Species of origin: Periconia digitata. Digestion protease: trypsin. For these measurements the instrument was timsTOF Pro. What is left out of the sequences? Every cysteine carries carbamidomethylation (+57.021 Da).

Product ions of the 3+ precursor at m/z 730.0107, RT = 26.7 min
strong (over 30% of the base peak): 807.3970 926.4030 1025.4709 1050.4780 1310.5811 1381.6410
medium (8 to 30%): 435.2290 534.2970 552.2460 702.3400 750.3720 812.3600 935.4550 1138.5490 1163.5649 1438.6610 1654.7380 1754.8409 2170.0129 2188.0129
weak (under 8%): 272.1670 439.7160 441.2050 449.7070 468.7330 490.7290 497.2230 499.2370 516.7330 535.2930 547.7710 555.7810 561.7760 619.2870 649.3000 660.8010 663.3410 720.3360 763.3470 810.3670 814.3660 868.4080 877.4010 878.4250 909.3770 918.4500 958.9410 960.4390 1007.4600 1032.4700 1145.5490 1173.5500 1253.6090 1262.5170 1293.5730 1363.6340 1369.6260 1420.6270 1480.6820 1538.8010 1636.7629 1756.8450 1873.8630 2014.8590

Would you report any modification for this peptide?
No reportable modification.

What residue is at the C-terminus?
Arginine, symbol R.

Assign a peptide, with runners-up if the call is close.
HTANQPYNVLDGAGSEVYPR
Certainty: near certain, 99%

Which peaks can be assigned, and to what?
272.1670,y2
435.2290,y3
439.7160,y8^2
516.7330,y10-18^2
534.2970,y4
552.2460,b5
649.3000,b6
663.3410,y5
702.3400,int PYNVLD
750.3720,y6
763.3470,b15^2
807.3970,y7
810.3670,y15-17^2
812.3600,b7
868.4080,b17-18^2
877.4010,b17^2
878.4250,y8
909.3770,b8-17
926.4030,b8
935.4550,y9
958.9410,b18^2
1007.4600,b19^2
1025.4709,b9
1032.4700,y10-18
1050.4780,y10
1138.5490,b10
1145.5490,y11-18
1163.5649,y11
1293.5730,b12-17
1310.5811,b12
1363.6340,b13-18
1381.6410,b13
1420.6270,b14-18
1438.6610,b14
1636.7629,y15
1654.7380,b16
2188.0129,p